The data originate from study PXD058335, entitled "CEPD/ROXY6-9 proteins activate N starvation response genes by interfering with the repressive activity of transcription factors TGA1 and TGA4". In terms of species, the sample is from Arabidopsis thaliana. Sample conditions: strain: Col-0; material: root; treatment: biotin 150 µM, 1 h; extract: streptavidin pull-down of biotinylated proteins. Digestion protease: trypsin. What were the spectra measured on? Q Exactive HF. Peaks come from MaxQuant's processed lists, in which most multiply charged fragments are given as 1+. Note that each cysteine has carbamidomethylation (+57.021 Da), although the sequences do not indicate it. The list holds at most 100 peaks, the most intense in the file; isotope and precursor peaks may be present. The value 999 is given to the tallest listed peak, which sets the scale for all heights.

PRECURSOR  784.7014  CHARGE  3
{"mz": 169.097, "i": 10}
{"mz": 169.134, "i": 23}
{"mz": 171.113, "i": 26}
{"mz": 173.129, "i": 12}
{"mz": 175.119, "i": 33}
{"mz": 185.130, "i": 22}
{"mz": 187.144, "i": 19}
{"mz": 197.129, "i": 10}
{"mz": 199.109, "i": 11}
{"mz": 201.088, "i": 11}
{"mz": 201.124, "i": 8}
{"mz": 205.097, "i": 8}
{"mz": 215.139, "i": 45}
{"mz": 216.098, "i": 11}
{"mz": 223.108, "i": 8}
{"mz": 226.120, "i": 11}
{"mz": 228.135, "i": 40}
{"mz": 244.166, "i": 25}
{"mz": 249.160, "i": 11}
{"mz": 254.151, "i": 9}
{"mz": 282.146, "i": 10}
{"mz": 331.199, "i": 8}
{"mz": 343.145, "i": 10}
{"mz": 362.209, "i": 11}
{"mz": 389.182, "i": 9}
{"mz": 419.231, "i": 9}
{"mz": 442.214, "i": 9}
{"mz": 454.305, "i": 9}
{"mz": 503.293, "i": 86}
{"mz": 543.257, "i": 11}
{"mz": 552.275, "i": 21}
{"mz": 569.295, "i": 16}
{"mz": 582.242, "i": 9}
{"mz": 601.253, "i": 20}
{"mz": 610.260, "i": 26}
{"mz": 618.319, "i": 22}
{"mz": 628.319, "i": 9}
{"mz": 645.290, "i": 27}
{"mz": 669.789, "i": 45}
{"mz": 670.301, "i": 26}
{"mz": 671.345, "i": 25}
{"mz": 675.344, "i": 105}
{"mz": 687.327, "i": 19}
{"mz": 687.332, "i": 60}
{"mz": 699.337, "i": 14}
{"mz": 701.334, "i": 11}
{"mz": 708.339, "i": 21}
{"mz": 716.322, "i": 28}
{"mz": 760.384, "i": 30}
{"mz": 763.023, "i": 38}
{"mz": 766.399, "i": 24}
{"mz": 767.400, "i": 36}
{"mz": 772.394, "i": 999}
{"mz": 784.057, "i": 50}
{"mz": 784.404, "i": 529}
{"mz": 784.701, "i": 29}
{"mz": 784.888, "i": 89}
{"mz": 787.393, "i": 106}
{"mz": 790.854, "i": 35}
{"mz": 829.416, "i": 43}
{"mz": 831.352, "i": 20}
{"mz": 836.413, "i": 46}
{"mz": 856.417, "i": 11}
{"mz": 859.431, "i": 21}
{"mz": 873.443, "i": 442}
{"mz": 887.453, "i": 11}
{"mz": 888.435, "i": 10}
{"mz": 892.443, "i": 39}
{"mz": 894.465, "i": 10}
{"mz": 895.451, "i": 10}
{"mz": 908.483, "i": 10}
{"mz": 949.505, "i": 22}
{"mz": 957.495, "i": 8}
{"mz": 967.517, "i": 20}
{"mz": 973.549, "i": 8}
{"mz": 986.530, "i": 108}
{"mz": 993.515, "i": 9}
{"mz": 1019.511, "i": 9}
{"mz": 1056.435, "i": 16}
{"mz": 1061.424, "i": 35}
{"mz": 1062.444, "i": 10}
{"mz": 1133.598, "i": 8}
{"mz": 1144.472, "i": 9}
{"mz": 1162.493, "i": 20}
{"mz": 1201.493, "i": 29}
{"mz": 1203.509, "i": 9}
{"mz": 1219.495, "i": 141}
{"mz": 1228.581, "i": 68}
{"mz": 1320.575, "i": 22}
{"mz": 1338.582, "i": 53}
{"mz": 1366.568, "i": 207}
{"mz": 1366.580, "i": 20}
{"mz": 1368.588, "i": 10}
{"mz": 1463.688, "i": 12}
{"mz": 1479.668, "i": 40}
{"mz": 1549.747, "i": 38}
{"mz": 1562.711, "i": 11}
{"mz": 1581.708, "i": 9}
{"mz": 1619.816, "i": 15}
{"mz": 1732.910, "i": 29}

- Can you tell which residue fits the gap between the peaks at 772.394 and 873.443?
  Spacing 101.049 -> threonine (T), residue mass 101.048.

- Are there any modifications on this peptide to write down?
  No modification to report.

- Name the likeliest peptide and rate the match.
  YSAWHADTETGFITPGDTQVR
ID confidence: 99%

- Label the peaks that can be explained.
  175.119 = y1; 503.293 = y4; 618.319 = y5; 675.344 = y6; 772.394 = y7; 873.443 = y8; 986.530 = y9; 1133.598 = y10; 701.334 = y19^3+; 645.290 = b5; 716.322 = b6; 831.352 = b7; 1061.424 = b9; 1162.493 = b10; 1219.495 = b11; 610.260 = b11^2+; 1366.568 = b12; 1479.668 = b13; 790.854 = b14^2+; 856.417 = y8-NH3; 1144.472 = b10-H2O; 1201.493 = b11-H2O; 601.253 = b11-H2O^2+; 1562.711 = b14-H2O; 223.108 = a2; 1338.582 = a12; 784.701 = precursor^3+; 171.113 = int TP-CO; 187.144 = int IT-CO; 197.129 = int IT-H2O; 199.109 = int TP; 205.097 = int GF; 215.139 = int IT; 228.135 = int QV; 362.209 = int FIT; 419.231 = int TGFI